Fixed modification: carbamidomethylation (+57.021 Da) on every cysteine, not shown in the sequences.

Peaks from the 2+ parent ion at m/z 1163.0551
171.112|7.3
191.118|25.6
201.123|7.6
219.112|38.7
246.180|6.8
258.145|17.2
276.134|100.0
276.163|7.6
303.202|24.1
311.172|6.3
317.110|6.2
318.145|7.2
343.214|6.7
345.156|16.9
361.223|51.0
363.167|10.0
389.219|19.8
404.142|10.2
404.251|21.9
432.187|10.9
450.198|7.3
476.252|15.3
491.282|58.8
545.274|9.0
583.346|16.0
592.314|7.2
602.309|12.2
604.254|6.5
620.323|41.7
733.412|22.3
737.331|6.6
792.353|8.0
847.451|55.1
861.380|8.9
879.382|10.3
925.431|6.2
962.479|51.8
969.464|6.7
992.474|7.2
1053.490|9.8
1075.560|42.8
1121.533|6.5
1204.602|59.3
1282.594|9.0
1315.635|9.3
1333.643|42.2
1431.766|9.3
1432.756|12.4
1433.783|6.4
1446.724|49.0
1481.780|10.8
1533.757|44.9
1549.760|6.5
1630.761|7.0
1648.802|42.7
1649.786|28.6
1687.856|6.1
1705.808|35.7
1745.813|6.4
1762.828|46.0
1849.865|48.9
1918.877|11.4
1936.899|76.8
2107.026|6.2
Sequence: AFGISSGGN[Deamidated]SLEELDNLESTGVK
Certainty: fairly high
Other contenders: nothing close
PTMs: deamidation on N9 | Precursor error: -2.7 ppm | Intensity explained: 83% | Cleavages seen: 19 of 22 | Protein: Uncharacterized lipoprotein aq_1262 (aq_1262, O67301) | Location: 527-549 | Order not shown by the fragments: A1-F2, V22-K23
Ion assignments:
m/z 246.180: y2
m/z 303.202: y3
m/z 404.251: y4
m/z 491.282: y5
m/z 620.323: y6
m/z 733.412: y7
m/z 847.451: y8
m/z 962.479: y9
m/z 1075.560: y10
m/z 1204.602: y11
m/z 1333.643: y12
m/z 1446.724: y13
m/z 1533.757: y14
m/z 1648.802: y15
m/z 1762.828: y17
m/z 1849.865: y18
m/z 925.431: y18(2+)
m/z 1936.899: y19
m/z 2107.026: y21
m/z 219.112: b2
m/z 276.134: b3
m/z 389.219: b4
m/z 476.252: b5
m/z 792.353: b9
m/z 879.382: b10
m/z 992.474: b11
m/z 1705.808: b17
m/z 602.309: y6-H2O
m/z 1315.635: y12-H2O
m/z 1630.761: y15-H2O
m/z 1745.813: y17-NH3
m/z 1918.877: y19-H2O
m/z 545.274: b6-H2O
m/z 861.380: b10-H2O
m/z 191.118: a2
m/z 361.223: a4
m/z 171.112: internal-GI
m/z 201.123: internal-IS
m/z 258.145: internal-GIS
m/z 317.110: internal-SGGN[Deamidated]

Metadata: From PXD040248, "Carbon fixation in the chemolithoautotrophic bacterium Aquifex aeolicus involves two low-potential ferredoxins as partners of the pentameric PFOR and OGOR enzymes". Biological source: Aquifex aeolicus. Conditions of this sample: strain: VF5; material: cells; medium: SME mineral medium with thiosulfate under H2/CO2; time: late exponential phase; extract: total protein extract (5% SDS), S-Trap digestion. Digestion protease: trypsin. Instrument and fragmentation method: Q Exactive, HCD.